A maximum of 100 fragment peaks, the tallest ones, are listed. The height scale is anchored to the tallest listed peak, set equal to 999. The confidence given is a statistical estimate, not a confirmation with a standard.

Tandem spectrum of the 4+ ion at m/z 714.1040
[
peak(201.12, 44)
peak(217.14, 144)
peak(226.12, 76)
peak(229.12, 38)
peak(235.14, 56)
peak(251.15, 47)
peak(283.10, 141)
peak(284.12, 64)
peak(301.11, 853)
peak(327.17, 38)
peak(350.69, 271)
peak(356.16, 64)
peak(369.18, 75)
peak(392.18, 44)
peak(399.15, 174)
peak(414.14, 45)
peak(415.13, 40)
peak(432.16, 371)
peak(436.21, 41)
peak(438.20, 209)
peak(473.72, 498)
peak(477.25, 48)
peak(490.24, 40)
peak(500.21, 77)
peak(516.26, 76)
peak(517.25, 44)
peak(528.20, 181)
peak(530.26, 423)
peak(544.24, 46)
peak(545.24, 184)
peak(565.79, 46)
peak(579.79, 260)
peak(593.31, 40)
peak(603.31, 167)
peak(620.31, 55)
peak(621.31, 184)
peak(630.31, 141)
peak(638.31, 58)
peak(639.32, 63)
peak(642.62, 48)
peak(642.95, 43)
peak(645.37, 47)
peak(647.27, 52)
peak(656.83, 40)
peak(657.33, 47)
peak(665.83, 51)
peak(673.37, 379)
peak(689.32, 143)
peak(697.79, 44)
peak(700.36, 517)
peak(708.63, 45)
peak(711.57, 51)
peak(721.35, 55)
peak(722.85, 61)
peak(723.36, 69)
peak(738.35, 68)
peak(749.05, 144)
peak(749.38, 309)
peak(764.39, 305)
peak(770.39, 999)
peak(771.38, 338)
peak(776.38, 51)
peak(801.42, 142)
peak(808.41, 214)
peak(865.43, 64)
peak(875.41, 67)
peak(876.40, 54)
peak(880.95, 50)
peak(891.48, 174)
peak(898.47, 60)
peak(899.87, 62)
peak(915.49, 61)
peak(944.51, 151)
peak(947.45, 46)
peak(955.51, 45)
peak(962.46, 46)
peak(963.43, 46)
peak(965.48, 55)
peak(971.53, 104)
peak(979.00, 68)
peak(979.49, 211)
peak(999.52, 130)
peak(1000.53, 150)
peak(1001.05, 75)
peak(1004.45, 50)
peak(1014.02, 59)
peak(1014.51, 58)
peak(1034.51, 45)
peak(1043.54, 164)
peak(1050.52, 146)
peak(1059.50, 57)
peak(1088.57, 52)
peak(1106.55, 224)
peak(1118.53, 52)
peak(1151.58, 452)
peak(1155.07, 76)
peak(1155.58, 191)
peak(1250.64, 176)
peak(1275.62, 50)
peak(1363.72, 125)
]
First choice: DGQMLPGEDEPLHALVTANTM(ox)ENVKK
How sure: 90%
Chemical formula: C120H197N33O43S2
Precursor error: +6.5 ppm
Matched intensity: 43%
Cleavages seen: 12 of 25
Measured neutral mass: 2852.387 Da
Order not shown by the fragments: D1-Q3, G7-E10, P11-A14, M21-K26
Fragment assignments:
y21^3+: 770.39
b3: 301.11
y10: 1151.58
y12-18^2+: 673.37
b4: 432.16
y6: 764.39
y20^2+: 1106.55
y8: 979.49
y21^2+ isotope: 1155.58
b5: 545.24
b5-17: 528.20
y11: 1250.64
y16^2+: 891.48
int PGED: 399.15
y9: 1050.52
b3-18: 283.10
y12: 1363.72
y21^2+: 1155.07
int PGE: 284.12
y7: 865.43
y8-64: 915.49
y8-17: 962.46
b4-18: 414.14
y9-17^2+: 517.25
y8^2+: 490.24
b4-17: 415.13
y8^3+: 327.17

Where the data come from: Source organism: Homo sapiens. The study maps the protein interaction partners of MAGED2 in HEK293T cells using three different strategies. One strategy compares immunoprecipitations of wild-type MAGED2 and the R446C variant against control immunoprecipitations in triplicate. Conditions of this sample: strain: HEK293T; material: cells. Enzymatic digestion was performed using trypsin. Tandem mass spectra were obtained by HCD.